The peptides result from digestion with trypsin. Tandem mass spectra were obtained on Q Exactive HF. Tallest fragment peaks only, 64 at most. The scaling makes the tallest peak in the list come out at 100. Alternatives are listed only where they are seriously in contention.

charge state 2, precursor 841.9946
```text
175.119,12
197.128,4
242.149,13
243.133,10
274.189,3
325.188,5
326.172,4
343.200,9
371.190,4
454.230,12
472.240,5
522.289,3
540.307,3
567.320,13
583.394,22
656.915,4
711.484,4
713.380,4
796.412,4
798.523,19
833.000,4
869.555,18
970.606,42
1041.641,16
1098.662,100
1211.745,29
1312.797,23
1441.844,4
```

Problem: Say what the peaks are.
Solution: 175.119 (y1 +R), 274.189 (y2 +V), 583.394 (y5 +PLV), 711.484 (y6 +K), 798.523 (y7 +S), 869.555 (y8 +A), 970.606 (y9 +T), 1041.641 (y10 +A), 1098.662 (y11 +G), 1211.745 (y12 +L), 1312.797 (y13 +T), 1441.844 (y14 +E), 242.149 (b3 +GAL), 371.190 (b4 +E), 472.240 (b5 +T), 713.380 (b8 +LGA), 454.230 (b5-18), 567.320 (b6-18), 796.412 (b9-18), 343.200 (a4), 833.000 (precursor-18(2+)), 243.133 (internal-LE)

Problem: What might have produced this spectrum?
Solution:
  GALETLGATASKPLVVR - confident

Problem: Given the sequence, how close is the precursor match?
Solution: The deviation from the calculated m/z of 841.9936 is +1.2 ppm.

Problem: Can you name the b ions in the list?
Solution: b3, b4, b5 and b8.

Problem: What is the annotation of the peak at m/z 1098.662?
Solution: You are looking at y11 at m/z 1098.662, which corresponds to the last 11 residues (GATASKPLVVR), charge 1+.